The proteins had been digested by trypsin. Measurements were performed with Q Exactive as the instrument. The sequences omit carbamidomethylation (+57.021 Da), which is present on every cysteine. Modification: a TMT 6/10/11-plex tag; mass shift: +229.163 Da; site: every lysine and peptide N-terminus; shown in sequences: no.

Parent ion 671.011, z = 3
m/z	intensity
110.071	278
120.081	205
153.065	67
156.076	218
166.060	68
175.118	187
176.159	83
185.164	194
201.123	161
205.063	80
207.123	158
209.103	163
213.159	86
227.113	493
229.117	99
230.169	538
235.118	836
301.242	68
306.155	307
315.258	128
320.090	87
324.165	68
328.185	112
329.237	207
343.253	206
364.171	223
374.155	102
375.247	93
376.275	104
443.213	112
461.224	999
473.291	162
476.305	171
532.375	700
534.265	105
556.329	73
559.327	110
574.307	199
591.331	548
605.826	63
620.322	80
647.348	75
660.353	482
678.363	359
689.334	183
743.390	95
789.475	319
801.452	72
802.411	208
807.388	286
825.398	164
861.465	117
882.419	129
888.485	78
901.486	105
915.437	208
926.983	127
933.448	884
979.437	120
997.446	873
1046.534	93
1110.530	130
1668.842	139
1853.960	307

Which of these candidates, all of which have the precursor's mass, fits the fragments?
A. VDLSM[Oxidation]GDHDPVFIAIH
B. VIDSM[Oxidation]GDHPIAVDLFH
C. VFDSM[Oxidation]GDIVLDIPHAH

C fits best. Matches among the b and y ions: 2 for A, 2 for B and 16 for C.

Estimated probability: 99%
Fragment ions:
y4 461.224
b7-CH4SO 933.448
b7 997.446
internal PH 235.118
b3 591.331
whole tag 230.169
y2 227.113
b4-H2O 660.353
b4 678.363
internal PHA 306.155
b5-H2O 807.388
imm(H) 110.071
y3 364.171
y1 156.076
y7 802.411
b1 329.237
imm(F) 120.081
y5 574.307
internal IV-CO 185.164
y6 689.334
b2 476.305
b5 825.398
y2-H2O 209.103
internal DI-CO 201.123
internal PH-CO 207.123
b8 1110.530
b6 882.419
b7-H2O 979.437
internal DIV 328.185
y4-H2O 443.213
y8 901.486
internal DI 229.117
b8-CH4SO 1046.534
internal M[Oxidation]GD 320.090
internal IV 213.159
internal M[Oxidation]G 205.063
a1 301.242